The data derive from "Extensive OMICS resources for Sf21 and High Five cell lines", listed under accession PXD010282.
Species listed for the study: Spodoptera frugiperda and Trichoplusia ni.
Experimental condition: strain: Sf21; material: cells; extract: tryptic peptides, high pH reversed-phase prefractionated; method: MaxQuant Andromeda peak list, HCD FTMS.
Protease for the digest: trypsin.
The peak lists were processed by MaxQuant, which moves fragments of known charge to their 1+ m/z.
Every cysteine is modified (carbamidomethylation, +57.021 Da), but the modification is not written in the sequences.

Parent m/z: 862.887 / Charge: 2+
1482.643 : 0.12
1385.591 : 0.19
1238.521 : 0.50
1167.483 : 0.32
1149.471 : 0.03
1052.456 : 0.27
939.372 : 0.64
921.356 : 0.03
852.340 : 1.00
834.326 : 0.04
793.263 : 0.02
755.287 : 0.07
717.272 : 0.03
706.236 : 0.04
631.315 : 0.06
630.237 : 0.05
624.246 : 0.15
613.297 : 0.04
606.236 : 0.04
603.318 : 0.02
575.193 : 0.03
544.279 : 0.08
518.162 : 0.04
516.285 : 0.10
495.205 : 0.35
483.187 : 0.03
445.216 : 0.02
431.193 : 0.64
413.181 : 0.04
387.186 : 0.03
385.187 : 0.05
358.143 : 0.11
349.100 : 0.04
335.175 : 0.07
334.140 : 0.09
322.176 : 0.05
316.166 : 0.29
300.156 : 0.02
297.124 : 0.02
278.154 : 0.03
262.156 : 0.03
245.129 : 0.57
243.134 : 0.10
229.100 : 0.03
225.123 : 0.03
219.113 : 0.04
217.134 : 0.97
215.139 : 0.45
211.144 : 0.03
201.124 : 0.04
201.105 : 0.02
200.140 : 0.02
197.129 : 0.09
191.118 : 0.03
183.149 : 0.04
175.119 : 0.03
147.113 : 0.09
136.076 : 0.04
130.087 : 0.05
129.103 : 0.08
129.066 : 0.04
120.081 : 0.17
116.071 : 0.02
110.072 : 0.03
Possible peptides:
#1 EIPFADLSPMECGMK 0.99
PTMs: only the fixed ones | Chemical formula: C74H117N17O24S3 | Share of listed intensity explained: 91% | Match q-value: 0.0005 | Order taken from the database: E1-I2
Peak assignments: 852.340 [y7]; 217.134 [int PF-CO]; 431.193 [int PFAD]; 939.372 [y8]; 245.129 [int PF]; 1238.521 [y11]; 215.139 [a2]; 495.205 [y4]; 1167.483 [y10]; 316.166 [int PFA]; 1052.456 [y9]; 1385.591 [y12]; 120.081 [imm F]; 624.246 [y5]; 1482.643 [y13]; 358.143 [int PME]; 243.134 [b2]; 334.140 [int FAD]; 147.113 [y1]; 129.103 [y1-H2O]; 544.279 [int PFADL]; 335.175 [y3]; 755.287 [y6]; 130.087 [y1-NH3]; 322.176 [b3-H2O]; 201.124 [int LS]; 706.236 [int PMECGM]; 219.113 [int FA]; 834.326 [y7-H2O]; 183.149 [int IP-CO]; 606.236 [y5-H2O]; 349.100 [int CGM]; 225.123 [b2-H2O]; 1149.471 [y10-H2O]; 575.193 [int PMECG]; 191.118 [int FA-CO]; 921.356 [y8-H2O]; 211.144 [int IP]; 229.100 [int PM]; 278.154 [y2]; 387.186 [int ADLS]; 201.105 [int PM-CO]; 300.156 [int ADL]